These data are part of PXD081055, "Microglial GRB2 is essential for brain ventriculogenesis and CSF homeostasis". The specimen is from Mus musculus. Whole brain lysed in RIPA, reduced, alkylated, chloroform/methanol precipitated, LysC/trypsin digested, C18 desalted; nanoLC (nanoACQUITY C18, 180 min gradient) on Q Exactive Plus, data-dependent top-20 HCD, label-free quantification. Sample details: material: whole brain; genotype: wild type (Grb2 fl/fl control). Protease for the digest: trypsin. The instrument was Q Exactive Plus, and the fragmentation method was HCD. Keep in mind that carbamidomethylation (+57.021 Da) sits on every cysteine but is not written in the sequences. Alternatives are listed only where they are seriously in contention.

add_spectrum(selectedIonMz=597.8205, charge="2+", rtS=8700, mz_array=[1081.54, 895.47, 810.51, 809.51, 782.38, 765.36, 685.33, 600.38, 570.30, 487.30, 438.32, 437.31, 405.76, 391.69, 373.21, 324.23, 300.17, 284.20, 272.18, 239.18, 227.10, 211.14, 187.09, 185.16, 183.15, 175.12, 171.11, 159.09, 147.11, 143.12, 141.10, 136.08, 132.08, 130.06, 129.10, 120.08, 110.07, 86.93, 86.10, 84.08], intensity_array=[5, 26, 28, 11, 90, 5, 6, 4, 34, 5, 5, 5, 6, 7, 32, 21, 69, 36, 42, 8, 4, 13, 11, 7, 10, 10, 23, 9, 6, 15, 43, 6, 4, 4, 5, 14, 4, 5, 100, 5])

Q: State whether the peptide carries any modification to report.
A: No modifications to list.

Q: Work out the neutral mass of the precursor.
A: Neutral mass: 1193.626 Da; formula: (m/z − 1.00728) × 2.

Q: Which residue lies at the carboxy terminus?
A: Arginine (R)

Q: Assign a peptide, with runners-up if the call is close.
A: IWIPDTFFR 0.85; else LWIPDTFFR 0.10
The sequence fits with Ile and with Leu.

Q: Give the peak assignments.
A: 86.10 [Imm-L/I] | 120.08 [Imm-F] | 159.09 [Imm-W] | 175.12 [y1+] | 183.15 [IP-CO internal] | 211.14 [IP internal] | 272.18 [a2+] | 300.17 [b2+] | 391.69 [y6++] | 570.30 [y4+] | 685.33 [y5+] | 765.36 [y6-NH3+] | 782.38 [y6+] | 895.47 [y7+] | 1081.54 [y8+]

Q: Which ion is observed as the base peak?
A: Assignment for m/z 86.10: Imm-L/I, i.e. the immonium ion of leucine or isoleucine.

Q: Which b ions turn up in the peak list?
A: b2.

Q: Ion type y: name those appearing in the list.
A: y1, y4, y5, y6, y7 and y8.

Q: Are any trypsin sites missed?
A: The peptide contains none.